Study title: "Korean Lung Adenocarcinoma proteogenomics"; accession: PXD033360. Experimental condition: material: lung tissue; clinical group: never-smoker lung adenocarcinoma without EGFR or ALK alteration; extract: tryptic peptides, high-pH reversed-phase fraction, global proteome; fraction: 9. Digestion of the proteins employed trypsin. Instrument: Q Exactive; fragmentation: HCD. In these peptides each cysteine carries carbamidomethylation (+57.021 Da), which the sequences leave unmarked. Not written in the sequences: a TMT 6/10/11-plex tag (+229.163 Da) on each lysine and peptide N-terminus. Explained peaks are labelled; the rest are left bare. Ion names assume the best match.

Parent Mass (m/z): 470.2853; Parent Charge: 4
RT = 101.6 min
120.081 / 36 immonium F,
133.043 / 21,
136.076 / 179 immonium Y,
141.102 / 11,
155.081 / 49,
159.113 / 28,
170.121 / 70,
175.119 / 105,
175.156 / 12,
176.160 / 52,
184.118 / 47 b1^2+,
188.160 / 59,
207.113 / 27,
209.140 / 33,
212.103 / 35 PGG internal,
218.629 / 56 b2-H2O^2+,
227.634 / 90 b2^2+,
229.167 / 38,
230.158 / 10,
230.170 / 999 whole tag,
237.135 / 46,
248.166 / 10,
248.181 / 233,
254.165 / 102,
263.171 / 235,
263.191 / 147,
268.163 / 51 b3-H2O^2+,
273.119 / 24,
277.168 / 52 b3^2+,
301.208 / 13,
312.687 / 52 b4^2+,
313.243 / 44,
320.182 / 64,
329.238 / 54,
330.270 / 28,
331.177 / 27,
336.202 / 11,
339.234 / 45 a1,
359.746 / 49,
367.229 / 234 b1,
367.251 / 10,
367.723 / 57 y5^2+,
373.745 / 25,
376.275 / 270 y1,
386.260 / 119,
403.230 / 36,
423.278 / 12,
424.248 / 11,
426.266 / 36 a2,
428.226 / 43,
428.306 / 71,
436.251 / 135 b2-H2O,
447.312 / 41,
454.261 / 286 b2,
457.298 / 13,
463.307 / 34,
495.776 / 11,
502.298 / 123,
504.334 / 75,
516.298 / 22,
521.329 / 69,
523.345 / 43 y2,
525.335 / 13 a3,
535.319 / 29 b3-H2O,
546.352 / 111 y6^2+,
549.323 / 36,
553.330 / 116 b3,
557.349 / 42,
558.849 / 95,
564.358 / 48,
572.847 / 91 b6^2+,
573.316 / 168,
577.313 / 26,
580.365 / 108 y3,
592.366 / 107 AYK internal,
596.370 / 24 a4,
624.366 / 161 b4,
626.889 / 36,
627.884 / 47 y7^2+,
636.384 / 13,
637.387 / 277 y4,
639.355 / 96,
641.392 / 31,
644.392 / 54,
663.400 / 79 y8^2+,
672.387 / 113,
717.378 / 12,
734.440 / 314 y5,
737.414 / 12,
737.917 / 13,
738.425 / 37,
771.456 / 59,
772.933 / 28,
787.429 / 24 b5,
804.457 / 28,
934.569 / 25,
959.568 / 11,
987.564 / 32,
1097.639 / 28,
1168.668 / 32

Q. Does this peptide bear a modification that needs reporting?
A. Modifications to report: none.

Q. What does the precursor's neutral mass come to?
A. A neutral mass of 1877.112 Da follows from (m/z − 1.00728) × 4.

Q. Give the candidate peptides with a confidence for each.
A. HSVAYKPGGFK
Estimated confidence: 99%
Close rivals: none found

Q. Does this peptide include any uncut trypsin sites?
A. There are none.